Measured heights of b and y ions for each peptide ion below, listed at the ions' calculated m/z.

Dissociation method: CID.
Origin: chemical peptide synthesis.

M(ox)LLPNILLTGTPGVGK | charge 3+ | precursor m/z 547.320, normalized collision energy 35
204.134   0.027 [y2] / 261.127   0.107 [b2] / 358.701   0.013 [y8^2] / 360.224   0.040 [y4] / 374.211   0.107 [b3] / 415.243   0.053 [y9^2] / 457.277   0.067 [y5] / 471.264   0.013 [b4]
471.785   0.053 [y10^2] / 528.327   0.160 [y11^2] / 558.325   0.027 [y6] / 585.307   0.067 [b5] / 615.346   0.133 [y7] / 633.874   0.013 [y13^2] / 690.417   0.053 [y14^2] / 698.391   1.000 [b6]
716.394   0.107 [y8] / 811.475   0.640 [b7] / 829.478   0.053 [y9] / 924.559   0.067 [b8]

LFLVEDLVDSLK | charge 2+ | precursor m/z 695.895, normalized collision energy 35
260.197   0.030 [y2] / 261.160   0.400 [b2] / 347.229   0.100 [y3] / 374.244   0.400 [b3] / 459.743   0.100 [y8^2] / 462.256   0.210 [y4] / 473.312   0.190 [b4] / 561.324   0.190 [y5]
602.355   0.140 [b5] / 639.353   0.090 [y11^2] / 674.408   0.160 [y6] / 717.382   0.070 [b6] / 789.435   0.420 [y7] / 830.466   0.130 [b7] / 918.478   1.000 [y8] / 929.534   0.160 [b8]
1017.546   0.700 [y9] / 1044.561   0.090 [b9] / 1130.630   0.820 [y10] / 1131.593   0.390 [b10] / 1244.677   0.360 [b11] / 1277.699   0.020 [y11]

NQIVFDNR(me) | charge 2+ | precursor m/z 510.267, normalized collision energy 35
243.109   0.560 [b2] / 303.178   0.180 [y2] / 356.193   0.660 [b3] / 418.204   0.120 [y3] / 453.246   0.030 [y7^2] / 455.261   0.330 [b4] / 565.273   0.580 [y4] / 602.330   0.060 [b5]
664.341   1.000 [y5] / 717.357   0.120 [b6] / 777.425   0.890 [y6]

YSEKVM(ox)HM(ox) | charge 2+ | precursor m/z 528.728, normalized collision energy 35
166.053   0.333 [y1] / 251.103   0.111 [b2] / 303.112   0.444 [y2] / 403.680   0.222 [y6^2] / 446.205   1.000 [b7^2] / 447.196   0.778 [y7^2] / 450.148   0.556 [y3] / 508.240   0.333 [b4]
549.216   0.444 [y4] / 607.309   0.333 [b5] / 677.311   0.444 [y5] / 754.344   0.333 [b6] / 806.354   0.444 [y6] / 891.403   0.889 [b7] / 893.386   0.222 [y7]

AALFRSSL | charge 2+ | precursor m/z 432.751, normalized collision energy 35
132.102   0.020 [y1] / 143.081   0.090 [b2] / 219.134   0.040 [y2] / 256.166   0.150 [b3] / 306.166   0.030 [y3] / 361.713   1.000 [y6^2] / 367.203   0.060 [b7^2] / 397.232   0.040 [y7^2]
403.234   0.050 [b4] / 462.267   0.140 [y4] / 559.335   0.060 [b5] / 609.336   0.520 [y5] / 646.367   0.030 [b6] / 722.420   0.460 [y6] / 733.399   0.120 [b7] / 793.457   0.020 [y7]

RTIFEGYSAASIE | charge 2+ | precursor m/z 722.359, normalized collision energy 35
261.145   0.072 [y2] / 348.177   0.043 [y3] / 371.240   0.058 [b3] / 419.214   0.043 [y4] / 490.251   0.101 [y5] / 513.256   0.043 [b9^2] / 518.309   0.275 [b4] / 548.775   0.246 [b10^2]
577.283   0.145 [y6] / 592.291   0.261 [b11^2] / 647.351   0.188 [b5] / 648.833   0.217 [b12^2] / 704.373   1.000 [b6] / 740.346   0.043 [y7] / 797.368   0.029 [y8] / 867.436   0.203 [b7]
926.410   0.072 [y9] / 954.468   0.087 [b8] / 1025.505   0.101 [b9] / 1073.479   0.043 [y10] / 1096.542   0.333 [b10] / 1183.574   0.246 [b11] / 1296.658   0.029 [b12]

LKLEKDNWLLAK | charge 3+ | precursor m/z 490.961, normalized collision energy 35
147.113   0.120 [y1] / 178.139   0.010 [b3^2] / 218.150   0.190 [y2] / 222.663   0.020 [y4^2] / 242.186   0.270 [b2] / 242.660   0.070 [b4^2] / 306.708   0.040 [b5^2] / 315.702   0.120 [y5^2]
331.234   0.500 [y3] / 355.270   0.040 [b3] / 364.221   0.400 [b6^2] / 372.724   0.070 [y6^2] / 421.243   0.610 [b7^2] / 430.237   0.080 [y7^2] / 444.318   0.780 [y4] / 484.313   0.640 [b4]
514.282   0.240 [b8^2] / 558.806   0.330 [y9^2] / 570.824   0.350 [b9^2] / 612.408   0.080 [b5] / 615.348   0.760 [y10^2] / 627.366   0.380 [b10^2] / 630.397   0.520 [y5] / 662.885   0.480 [b11^2]
679.396   1.000 [y11^2] / 727.435   0.100 [b6] / 744.440   0.020 [y6] / 841.478   0.110 [b7] / 1027.557   0.020 [b8]

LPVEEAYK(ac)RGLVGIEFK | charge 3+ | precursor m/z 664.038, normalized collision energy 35
211.144   0.019 [b2] / 294.181   0.151 [y2] / 310.213   0.019 [b3] / 439.255   0.038 [b4] / 509.806   0.057 [y9^2] / 564.806   0.057 [b9^2] / 568.298   0.019 [b5] / 593.329   0.189 [y5]
594.859   0.113 [y10^2] / 639.335   0.019 [b6] / 649.859   0.076 [b11^2] / 676.390   0.113 [y11^2] / 692.398   0.094 [y6] / 699.393   0.076 [b12^2] / 711.909   0.094 [y12^2] / 727.904   0.076 [b13^2]
776.430   0.396 [y13^2] / 840.951   0.944 [y14^2] / 848.967   0.151 [b15^2] / 862.503   0.038 [y8] / 890.486   1.000 [y15^2] / 922.501   0.038 [b16^2] / 939.012   0.415 [y16^2]

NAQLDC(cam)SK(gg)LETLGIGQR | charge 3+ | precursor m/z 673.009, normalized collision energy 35
303.178   0.050 [y2] / 314.146   0.120 [b3] / 322.198   0.010 [y6^2] / 360.199   0.320 [y3] / 372.722   0.020 [y7^2] / 427.230   0.120 [b4] / 437.243   0.020 [y8^2] / 473.283   0.210 [y4]
493.785   0.020 [y9^2] / 516.232   0.050 [b8^2] / 530.305   1.000 [y5] / 542.257   0.080 [b5] / 572.774   0.080 [b9^2] / 614.854   0.060 [y10^2] / 637.296   0.140 [b10^2] / 643.389   0.190 [y6]
658.370   0.050 [y11^2] / 687.820   0.110 [b11^2] / 702.288   0.060 [b6] / 738.385   0.090 [y12^2] / 744.436   0.560 [y7] / 772.872   0.150 [b13^2] / 789.320   0.050 [b7] / 795.899   0.220 [y13^2]
829.414   0.120 [b14^2] / 852.441   0.470 [y14^2] / 857.925   0.060 [b15^2] / 873.479   0.130 [y8] / 916.470   0.150 [y15^2] / 921.954   0.050 [b16^2] / 951.989   0.020 [y16^2] / 986.563   0.030 [y9]
1031.458   0.040 [b8] / 1144.542   0.020 [b9] / 1273.584   0.020 [b10]

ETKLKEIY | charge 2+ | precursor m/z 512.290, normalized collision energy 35
182.081   0.518 [y1] / 231.098   0.024 [b2] / 295.165   0.177 [y2] / 359.193   0.024 [b3] / 397.245   0.177 [y6^2] / 421.753   0.224 [b7^2] / 424.208   0.035 [y3] / 447.768   1.000 [y7^2]
472.277   0.094 [b4] / 552.303   0.224 [y4] / 600.372   0.059 [b5] / 665.387   0.271 [y5] / 729.414   0.047 [b6] / 793.482   0.106 [y6] / 842.498   0.282 [b7]

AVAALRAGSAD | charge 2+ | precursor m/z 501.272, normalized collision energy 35
171.113   0.200 [b2] / 205.082   0.070 [y2] / 242.150   0.190 [b3] / 292.114   0.120 [y3] / 313.187   0.200 [b4] / 327.208   0.050 [b7^2] / 345.182   0.010 [y7^2] / 349.135   0.080 [y4]
355.719   0.040 [b8^2] / 380.701   0.040 [y8^2] / 399.235   0.130 [b9^2] / 416.220   0.520 [y9^2] / 420.173   0.280 [y5] / 426.271   0.590 [b5] / 434.754   0.410 [b10^2] / 465.754   0.040 [y10^2]
576.274   0.410 [y6] / 582.372   0.340 [b6] / 653.409   0.130 [b7] / 689.358   0.420 [y7] / 710.431   0.370 [b8] / 760.395   0.350 [y8] / 797.463   0.200 [b9] / 831.432   1.000 [y9]
868.500   0.060 [b10]

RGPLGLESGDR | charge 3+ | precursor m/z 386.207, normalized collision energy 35
175.119   0.030 [y1] / 214.130   0.010 [b2] / 217.603   0.150 [y4^2] / 241.148   0.030 [b5^2] / 282.125   0.420 [y5^2] / 290.146   0.050 [y2] / 297.690   1.000 [b6^2] / 311.183   0.020 [b3]
338.667   0.060 [y6^2] / 347.167   0.400 [y3] / 362.211   0.730 [b7^2] / 367.177   0.060 [y7^2] / 405.727   0.520 [b8^2] / 424.267   0.150 [b4] / 434.199   0.800 [y4] / 481.288   0.810 [b5]
563.242   0.430 [y5] / 594.372   0.390 [b6] / 723.415   0.080 [b7]

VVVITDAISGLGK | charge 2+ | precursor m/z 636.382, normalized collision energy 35
199.144   0.160 [b2] / 204.134   0.130 [y2] / 298.213   0.310 [b3] / 317.218   0.040 [y3] / 374.240   0.310 [y4] / 411.297   0.200 [b4] / 431.237   0.010 [y9^2] / 461.272   0.530 [y5]
487.779   0.020 [y10^2] / 512.344   0.280 [b5] / 537.314   0.450 [y11^2] / 574.356   0.180 [y6] / 586.848   0.050 [y12^2] / 627.371   1.000 [b6] / 645.393   0.460 [y7] / 698.408   0.150 [b7]
760.420   0.730 [y8] / 811.492   0.430 [b8] / 861.468   0.880 [y9] / 898.524   0.250 [b9] / 955.546   0.060 [b10] / 974.552   0.650 [y10] / 1068.630   0.430 [b11] / 1073.620   0.970 [y11]
1125.651   0.060 [b12] / 1172.688   0.020 [y12]

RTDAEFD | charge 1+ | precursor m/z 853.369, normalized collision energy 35
281.113   0.020 [y2] / 373.183   0.810 [b3] / 444.220   0.120 [b4] / 481.193   0.020 [y4] / 573.263   0.800 [b5] / 596.220   0.100 [y5] / 697.268   0.040 [y6] / 720.331   1.000 [b6]